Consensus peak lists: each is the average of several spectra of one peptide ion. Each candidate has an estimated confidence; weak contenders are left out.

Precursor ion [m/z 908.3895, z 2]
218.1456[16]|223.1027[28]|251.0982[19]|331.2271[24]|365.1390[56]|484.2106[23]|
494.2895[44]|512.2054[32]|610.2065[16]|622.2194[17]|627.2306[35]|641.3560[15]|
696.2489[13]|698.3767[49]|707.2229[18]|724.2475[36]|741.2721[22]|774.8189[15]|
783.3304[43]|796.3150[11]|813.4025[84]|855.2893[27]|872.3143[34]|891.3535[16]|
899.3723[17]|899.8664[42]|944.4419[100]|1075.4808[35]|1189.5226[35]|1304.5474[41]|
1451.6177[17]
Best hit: SYNFDNMMDGFYIAK [near certain]
Modifications: none | Backbone bonds with an ion: 12 of 14 | Source protein: Ribulose bisphosphate carboxylase/oxygenase activase, chloroplastic (RCA1, Q9ZT00) | Protein positions: 117-131 | Order not fixed by the main ion series: S1-Y2, A14-K15
What each peak is: [(218.1456, "y2"), (331.2271, "y3"), (494.2895, "y4"), (641.3560, "y5"), (698.3767, "y6"), (813.4025, "y7"), (944.4419, "y8"), (1075.4808, "y9"), (1189.5226, "y10"), (1304.5474, "y11"), (1451.6177, "y12"), (783.3304, "y13++"), (251.0982, "b2"), (365.1390, "b3"), (512.2054, "b4"), (627.2306, "b5"), (741.2721, "b6"), (872.3143, "b7"), (774.8189, "y13-NH3++"), (610.2065, "b5-NH3"), (724.2475, "b6-NH3"), (855.2893, "b7-NH3"), (223.1027, "a2"), (484.2106, "a4"), (899.3723, "parent-H2O++"), (899.8664, "parent-NH3++")]

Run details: This sample is of Zea mays origin. Fragmentation by CID.